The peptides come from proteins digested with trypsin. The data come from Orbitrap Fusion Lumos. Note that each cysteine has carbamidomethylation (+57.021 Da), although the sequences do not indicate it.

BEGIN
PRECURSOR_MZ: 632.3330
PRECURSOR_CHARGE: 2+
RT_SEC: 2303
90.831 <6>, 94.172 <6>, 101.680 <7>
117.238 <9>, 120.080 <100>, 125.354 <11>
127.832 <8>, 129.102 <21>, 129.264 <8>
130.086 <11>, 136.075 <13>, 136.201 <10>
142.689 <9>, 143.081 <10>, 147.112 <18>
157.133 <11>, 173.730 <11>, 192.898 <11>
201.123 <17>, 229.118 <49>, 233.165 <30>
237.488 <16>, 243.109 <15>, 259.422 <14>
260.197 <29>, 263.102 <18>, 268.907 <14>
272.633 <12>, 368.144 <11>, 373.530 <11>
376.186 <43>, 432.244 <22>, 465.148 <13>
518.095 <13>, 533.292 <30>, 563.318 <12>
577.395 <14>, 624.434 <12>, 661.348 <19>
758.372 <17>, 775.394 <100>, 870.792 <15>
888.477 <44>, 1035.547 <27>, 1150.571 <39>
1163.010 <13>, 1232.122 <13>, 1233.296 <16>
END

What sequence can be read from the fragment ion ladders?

Given a precursor m/z of 632.3330 and a charge of 2+, the neutral mass equals 1262.651 Da.

y fragments, read from the C-terminus, starting with one water and one proton (19.018):
y1 147.112: +128.094 = K
y2 260.197: +113.085 = L/I
y4 432.244: +172.047 = a gap consistent with D + G
y5 533.292: +101.048 = T
y6 661.348: +128.056 = Q
y7 775.394: +114.046 = N
y8 888.477: +113.083 = L/I
y9 1035.547: +147.070 = F
y10 1150.571: +115.024 = D
Whole peptide (MH+) minus the last y ion: 113.09 = L/I

Starting from a proton (1.007), the b series reads from the N-terminus:
b2 229.118: +228.111 = a gap consistent with D + L/I, or E + V, or M + P
b3 376.186: +147.068 = F

Putting the steps together: LDFLNQT<gap 172.047>LK. This is not a full sequence. I and L are not distinguished.

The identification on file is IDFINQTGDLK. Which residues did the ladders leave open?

172.047 Da is GD, whose residues add up to 172.048.
The peptide's calculated mass is 1262.651 Da.

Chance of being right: 99%
Fragment ions: Imm-F 120.080; y(1)-H2O 129.102; y(1)-NH3 130.086; y(1) 147.112; a(2) 201.123; b(2) 229.118; NQ internal 243.109; y(2) 260.197; DF internal 263.102; b(3) 376.186; y(4) 432.244; y(5) 533.292; y(6) 661.348; y(7)-NH3 758.372; y(7) 775.394; y(8) 888.477; y(9) 1035.547; y(10) 1150.571